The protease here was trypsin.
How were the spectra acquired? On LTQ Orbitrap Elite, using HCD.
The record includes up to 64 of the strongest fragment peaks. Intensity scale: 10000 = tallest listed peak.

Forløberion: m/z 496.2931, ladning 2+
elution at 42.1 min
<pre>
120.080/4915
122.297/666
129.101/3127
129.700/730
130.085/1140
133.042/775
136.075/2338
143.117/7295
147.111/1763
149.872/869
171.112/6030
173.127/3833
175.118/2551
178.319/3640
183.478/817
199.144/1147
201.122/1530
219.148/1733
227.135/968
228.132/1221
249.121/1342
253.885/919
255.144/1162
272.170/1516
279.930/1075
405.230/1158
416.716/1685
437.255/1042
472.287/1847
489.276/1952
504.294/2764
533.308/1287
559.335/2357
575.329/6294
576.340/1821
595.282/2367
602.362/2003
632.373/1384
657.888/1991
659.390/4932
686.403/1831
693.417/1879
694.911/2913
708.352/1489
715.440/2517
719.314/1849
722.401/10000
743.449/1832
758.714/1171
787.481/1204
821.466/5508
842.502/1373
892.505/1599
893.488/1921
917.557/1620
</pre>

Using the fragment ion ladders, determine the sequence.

Since the precursor at m/z 496.2931 has charge 2+, its neutral mass is 990.572 Da.

y fragments, read from the C-terminus, starting with one water and one proton (19.018):
y1 175.118: +156.100 = R
y3 405.230: +230.112 = possibly M + V
y4 504.294: +99.064 = V
y5 575.329: +71.035 = A
y6 722.401: +147.072 = F
y7 821.466: +99.065 = V
y8 892.505: +71.039 = A
From: last y ion; to: whole peptide (MH+); difference: 99.07 = V

The steps fix VAVFAV[230.112]R, where a mass stands for residues that they leave open.

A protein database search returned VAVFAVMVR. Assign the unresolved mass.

- MV: calculated 230.109, observed 230.112
Calculated mass 990.568 Da; observed 990.572 Da.

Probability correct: 90%
What each peak is: 120.080 -> immonium F | 143.117 -> a2 | 171.112 -> b2 | 175.118 -> y1 | 405.230 -> y3 | 504.294 -> y4 | 575.329 -> y5 | 722.401 -> y6 | 821.466 -> y7 | 892.505 -> y8